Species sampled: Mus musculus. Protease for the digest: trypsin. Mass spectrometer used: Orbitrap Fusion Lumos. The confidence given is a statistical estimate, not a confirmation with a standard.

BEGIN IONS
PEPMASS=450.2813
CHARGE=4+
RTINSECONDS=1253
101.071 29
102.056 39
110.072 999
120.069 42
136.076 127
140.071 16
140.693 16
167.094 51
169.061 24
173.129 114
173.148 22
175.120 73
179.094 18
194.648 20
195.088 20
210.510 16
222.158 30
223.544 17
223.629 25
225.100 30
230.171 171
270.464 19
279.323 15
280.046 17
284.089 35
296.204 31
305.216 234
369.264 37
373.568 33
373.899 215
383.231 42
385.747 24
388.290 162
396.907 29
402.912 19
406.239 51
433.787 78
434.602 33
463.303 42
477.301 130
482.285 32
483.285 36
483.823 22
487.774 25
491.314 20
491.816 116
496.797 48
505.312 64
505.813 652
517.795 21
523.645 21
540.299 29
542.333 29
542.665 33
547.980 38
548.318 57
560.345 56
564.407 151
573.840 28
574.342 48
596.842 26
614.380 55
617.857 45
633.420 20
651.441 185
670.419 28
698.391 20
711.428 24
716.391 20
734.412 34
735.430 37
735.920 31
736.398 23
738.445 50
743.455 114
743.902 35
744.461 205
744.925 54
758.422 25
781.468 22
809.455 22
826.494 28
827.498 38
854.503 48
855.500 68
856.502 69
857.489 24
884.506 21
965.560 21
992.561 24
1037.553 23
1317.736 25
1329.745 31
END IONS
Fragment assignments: y_2 +LK[+304.2071] at 564.407, y_3 +S at 651.441, b_1++ +[+304.2071]-K[+304.2071] at 369.264, b_2++ +E at 433.787, b_3++ +S at 477.301, b_4++ +G at 505.813, b_5++ +H at 574.342, b_5+++ at 383.231, b_6++ +S at 617.857, y_4-H2O++ at 385.747, internal-GH-CO at 167.094, internal-GH at 195.088, internal-HS at 225.100, imm E at 102.056, imm H at 110.072, intact tag at 305.216
Candidates:
  [+304.2071]-K[+304.2071]ESGHSLK[+304.2071] - 0.99
PTMs: a TMTpro tag on the N-terminus, a TMTpro tag on K1 and a TMTpro tag on K8
Theoretical neutral mass: 1797.0930 Da
Matched intensity: 45%
Cleavages seen: 6 of 7
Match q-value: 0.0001
Organism: Mus musculus
Order taken from the database: L7-K8